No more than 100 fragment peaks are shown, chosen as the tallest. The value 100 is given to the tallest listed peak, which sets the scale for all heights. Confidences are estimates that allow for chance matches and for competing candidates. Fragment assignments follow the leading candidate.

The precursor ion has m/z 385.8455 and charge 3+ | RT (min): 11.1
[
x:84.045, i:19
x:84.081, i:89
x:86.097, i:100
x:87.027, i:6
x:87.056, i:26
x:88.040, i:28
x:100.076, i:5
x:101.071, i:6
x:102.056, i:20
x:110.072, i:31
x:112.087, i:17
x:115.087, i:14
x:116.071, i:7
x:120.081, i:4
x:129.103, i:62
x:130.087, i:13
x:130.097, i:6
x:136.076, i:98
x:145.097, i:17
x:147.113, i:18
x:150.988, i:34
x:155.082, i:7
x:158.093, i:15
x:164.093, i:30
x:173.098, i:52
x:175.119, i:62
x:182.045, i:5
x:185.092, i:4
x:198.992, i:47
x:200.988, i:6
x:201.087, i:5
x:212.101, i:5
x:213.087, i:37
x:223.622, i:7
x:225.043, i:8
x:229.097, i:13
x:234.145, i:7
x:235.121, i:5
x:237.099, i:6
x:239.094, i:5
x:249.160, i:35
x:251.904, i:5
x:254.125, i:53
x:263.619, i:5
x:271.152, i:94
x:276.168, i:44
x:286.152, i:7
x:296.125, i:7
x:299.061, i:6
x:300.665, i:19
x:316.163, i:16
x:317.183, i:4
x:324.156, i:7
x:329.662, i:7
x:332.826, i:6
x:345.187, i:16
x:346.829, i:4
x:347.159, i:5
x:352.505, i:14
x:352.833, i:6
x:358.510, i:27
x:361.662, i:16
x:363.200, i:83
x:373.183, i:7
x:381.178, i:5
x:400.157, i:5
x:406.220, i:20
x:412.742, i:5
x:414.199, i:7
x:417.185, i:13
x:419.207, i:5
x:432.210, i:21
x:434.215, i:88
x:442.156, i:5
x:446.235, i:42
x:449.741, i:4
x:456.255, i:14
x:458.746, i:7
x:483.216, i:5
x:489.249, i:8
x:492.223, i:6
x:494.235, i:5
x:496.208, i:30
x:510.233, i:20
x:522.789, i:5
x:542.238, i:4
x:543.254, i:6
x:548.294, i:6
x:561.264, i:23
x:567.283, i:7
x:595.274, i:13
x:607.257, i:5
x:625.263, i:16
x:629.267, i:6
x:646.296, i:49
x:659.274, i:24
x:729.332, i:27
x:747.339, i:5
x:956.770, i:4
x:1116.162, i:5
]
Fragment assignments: 175.119 y1 | 276.168 y2 | 363.200 y3 | 510.233 y4 | 625.263 y5 | 361.662 y6++ | 271.152 b2 | 434.215 b3 | 646.296 b5 | 158.093 y1-NH3 | 345.187 y3-H2O | 173.098 y3-H2O++ | 446.235 y4-CH4SO | 492.223 y4-H2O | 561.264 y5-CH4SO | 607.257 y5-H2O | 329.662 y6-CH4SO++ | 254.125 b2-NH3 | 417.185 b3-NH3 | 629.267 b5-NH3 | 729.332 b6-CH4SO | 87.056 a1 | 406.220 a3 | 88.040 Imm-D | 112.087 Imm-R-NH3 | 136.076 Imm-Y
Proposed sequence: NRYPDM[Oxidation]STR [99%]
Formula: C46H74N16O17S
Precursor mass error: +0.7 ppm
Matched intensity: 47%
Bond coverage: 7 of 8
Measured neutral mass: 1154.515 Da
Order taken from the database: N1-R2

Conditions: Sample species: Homo sapiens. Proteins were proteolysed with trypsin. Precursors were fragmented using HCD.